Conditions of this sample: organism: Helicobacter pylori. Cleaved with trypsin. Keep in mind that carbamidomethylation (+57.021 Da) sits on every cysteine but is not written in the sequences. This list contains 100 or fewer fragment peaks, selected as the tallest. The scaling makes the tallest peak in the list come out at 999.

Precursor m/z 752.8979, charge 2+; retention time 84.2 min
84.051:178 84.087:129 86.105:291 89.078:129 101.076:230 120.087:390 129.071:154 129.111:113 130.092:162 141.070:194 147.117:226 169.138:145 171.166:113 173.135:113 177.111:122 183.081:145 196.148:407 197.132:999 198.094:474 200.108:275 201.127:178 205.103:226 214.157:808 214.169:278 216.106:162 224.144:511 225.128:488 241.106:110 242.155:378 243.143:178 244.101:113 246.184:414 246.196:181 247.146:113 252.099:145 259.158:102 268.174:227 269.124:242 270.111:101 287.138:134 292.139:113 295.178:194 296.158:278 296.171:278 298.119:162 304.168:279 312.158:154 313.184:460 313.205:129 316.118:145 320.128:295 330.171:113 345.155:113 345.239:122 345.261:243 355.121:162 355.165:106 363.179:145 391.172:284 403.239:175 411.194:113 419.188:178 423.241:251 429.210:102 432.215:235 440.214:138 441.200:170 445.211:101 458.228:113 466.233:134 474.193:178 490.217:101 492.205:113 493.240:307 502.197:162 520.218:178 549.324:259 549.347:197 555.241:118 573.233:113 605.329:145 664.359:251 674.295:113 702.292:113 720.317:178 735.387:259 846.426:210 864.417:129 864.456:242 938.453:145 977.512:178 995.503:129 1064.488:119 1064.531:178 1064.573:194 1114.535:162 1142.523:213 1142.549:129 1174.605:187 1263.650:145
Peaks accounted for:
y1 +K	147.117
y2 +V	246.184
y3 +V	345.239
y5 +GF	549.347
y6 +D	664.359
y7 +A	735.387
y8 +E	864.456
y9 +L	977.512
y10 +S	1064.573
y12 +AQ	1263.650
b2 +QL	242.155
b3 +A	313.184
y8-H2O	846.426
y11-H2O	1174.605
b2-H2O	224.144
b2-NH3	225.128
b3-H2O	295.178
b3-NH3	296.158
b4-H2O	423.241
b9-H2O	938.453
b10-H2O	995.503
b11-H2O	1142.549
a2	214.157
internal-AQS-H2O	269.124
internal-AQS	287.138
internal-GFV	304.168
internal-SLE-H2O	312.158
internal-EAD	316.118
internal-DGF	320.128
internal-SLE	330.171
internal-GFVV	403.239
internal-DGFV	419.188
internal-QSLE	458.228
Putative peptide: QLAQSLEADGFVVK - 99%
Molecular formula: C67H109N17O22 | Precursor error: -8.0 ppm | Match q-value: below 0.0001 | Source protein: Chemotaxis protein CheV2 (cheV2, O25337) | Location: 285-298 | Species: Helicobacter pylori